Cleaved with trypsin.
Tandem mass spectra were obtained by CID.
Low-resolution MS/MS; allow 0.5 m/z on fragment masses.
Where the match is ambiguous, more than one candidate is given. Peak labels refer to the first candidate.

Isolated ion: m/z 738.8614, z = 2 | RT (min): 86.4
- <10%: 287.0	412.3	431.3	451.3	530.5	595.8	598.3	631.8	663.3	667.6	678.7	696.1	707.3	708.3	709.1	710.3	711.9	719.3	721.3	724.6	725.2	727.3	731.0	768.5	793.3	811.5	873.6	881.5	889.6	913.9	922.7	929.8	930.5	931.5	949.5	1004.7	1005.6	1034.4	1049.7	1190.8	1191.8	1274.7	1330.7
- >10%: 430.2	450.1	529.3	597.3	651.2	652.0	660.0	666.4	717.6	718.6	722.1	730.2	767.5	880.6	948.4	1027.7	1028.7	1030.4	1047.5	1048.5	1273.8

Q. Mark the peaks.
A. 430.2 = y4 | 529.3 = y5 +V | 666.4 = y6 +H | 767.5 = y7 +T | 880.6 = y8 +L | 1027.7 = y9 +F | 1190.8 = y10 +Y | 595.8 = y10²⁺ | 660.0 = y11²⁺ +Q | 287.0 = b2 +(carb)-DQ | 450.1 = b3 +Y | 597.3 = b4 +F | 710.3 = b5 +L | 811.5 = b6 +T | 948.4 = b7 +H | 1047.5 = b8 +V | 1273.8 = b10 +PE | 1330.7 = b11 +G | 412.3 = y4-H2O | 793.3 = b6-H2O | 930.5 = b7-H2O | 730.2 = parent-H2O²⁺ | 431.3 = y4+i | 451.3 = b3+i | 598.3 = b4+i | 667.6 = y6+i | 768.5 = y7+i | 881.5 = y8+i | 949.5 = b7+i | 1028.7 = y9+i | 1048.5 = b8+i | 1191.8 = y10+i | 1274.7 = b10+i

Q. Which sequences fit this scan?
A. (carb)-DQYFLTHVPEGK, 85%; alternatively none of these, 15%

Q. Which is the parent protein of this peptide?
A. ATP-dependent zinc metalloprotease FtsH (ftsH, P37476), residues 73 to 84.

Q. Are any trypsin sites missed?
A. No missed sites.

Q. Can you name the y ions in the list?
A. y4, y5, y6, y7, y8, y9, y10 and y11.